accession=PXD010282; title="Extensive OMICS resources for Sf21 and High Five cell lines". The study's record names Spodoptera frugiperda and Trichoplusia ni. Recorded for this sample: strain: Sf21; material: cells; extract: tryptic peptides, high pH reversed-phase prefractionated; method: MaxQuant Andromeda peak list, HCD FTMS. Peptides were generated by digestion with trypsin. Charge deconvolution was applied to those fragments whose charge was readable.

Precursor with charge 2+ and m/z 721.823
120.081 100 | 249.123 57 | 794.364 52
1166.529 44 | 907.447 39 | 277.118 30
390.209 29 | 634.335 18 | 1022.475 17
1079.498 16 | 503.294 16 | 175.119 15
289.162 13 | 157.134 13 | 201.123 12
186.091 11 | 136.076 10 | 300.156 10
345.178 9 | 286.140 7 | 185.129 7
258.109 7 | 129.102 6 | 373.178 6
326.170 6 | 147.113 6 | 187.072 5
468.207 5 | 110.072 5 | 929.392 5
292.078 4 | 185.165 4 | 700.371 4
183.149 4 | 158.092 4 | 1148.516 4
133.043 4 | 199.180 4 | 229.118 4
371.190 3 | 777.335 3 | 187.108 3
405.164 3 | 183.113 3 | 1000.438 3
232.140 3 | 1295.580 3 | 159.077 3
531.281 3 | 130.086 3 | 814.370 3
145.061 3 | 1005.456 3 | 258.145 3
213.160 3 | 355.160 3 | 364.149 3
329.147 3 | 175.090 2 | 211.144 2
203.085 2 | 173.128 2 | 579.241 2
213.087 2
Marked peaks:
120.08	immonium F
133.04	immonium C(cam)
145.06	internal-SG
158.09	y1-NH3
159.08	internal-TG
175.12	y1
201.12	internal-N[+0.9840]L-CO
229.12	internal-N[+0.9840]L
232.14	y2
249.12	a2
277.12	b2
286.14	internal-GN[+0.9840]L
289.16	y3
292.08	internal-C[+57.0215]M
364.15	b3
390.21	y4
405.16	internal-LC[+57.0215]M
503.29	y5
634.34	y6
777.34	y7-NH3
794.36	y7
907.45	y8
1005.46	y9-NH3
1022.48	y9
1079.50	y10
1148.52	y11-H2O
1166.53	y11
1295.58	y12
Interpretation: FESGN[+0.9840]LC[+57.0215]MITGGR, 99%
Modified residues: deamidation on N5 and carbamidomethylation on C7
Calculated monoisotopic mass: 1441.6330 Da
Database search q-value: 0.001
Precursor neutral mass: 1441.631 Da